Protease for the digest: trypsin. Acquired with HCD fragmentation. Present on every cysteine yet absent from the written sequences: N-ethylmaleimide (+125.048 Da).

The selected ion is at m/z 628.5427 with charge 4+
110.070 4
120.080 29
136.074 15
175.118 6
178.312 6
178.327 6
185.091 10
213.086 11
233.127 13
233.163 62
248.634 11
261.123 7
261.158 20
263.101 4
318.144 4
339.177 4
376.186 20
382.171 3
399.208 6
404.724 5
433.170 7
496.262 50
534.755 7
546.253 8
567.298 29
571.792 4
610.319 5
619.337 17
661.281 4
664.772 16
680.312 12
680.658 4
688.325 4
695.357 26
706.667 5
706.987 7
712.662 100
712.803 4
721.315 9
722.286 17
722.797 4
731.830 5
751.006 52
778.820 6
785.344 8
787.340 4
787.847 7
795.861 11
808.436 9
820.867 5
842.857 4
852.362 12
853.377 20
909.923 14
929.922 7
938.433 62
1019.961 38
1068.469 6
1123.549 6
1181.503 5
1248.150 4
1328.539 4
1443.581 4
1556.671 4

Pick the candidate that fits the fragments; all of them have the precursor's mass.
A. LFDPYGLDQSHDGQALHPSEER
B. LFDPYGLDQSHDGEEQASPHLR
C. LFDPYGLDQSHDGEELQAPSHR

Best fit: C
Match counts for b and y ions: 15 for A, 18 for B and 23 for C.

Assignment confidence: 0.99
Interpreted peaks: 712.662 [y19^3], 938.433 [y17^2], 233.163 [a2], 751.006 [y20^3], 496.262 [y4], 1019.961 [y18^2], 567.298 [y5], 120.080 [immonium F], 695.357 [y6], 261.158 [b2], 376.186 [b3], 853.377 [y15^2], 136.074 [immonium Y], 909.923 [y16^2], 233.127 [internal-PY-CO], 852.362 [b15^2], 680.312 [y18^3], 248.634 [y4^2], 213.086 [internal-DP], 795.861 [y14^2], 185.091 [internal-PS], 808.436 [y7], 546.253 [internal-PYGLD], 261.123 [internal-PY], 787.847 [b14^2], 929.922 [y17-NH3^2], 433.170 [internal-DPYG], 175.118 [y1], 399.208 [y3], 1123.549 [y10], 731.830 [y13^2], 404.724 [y7^2], 1556.671 [b14-H2O], 688.325 [y12^2], 110.070 [immonium H], 263.101 [internal-FD], 339.177 [y6-H2O^2], 318.144 [internal-PYG]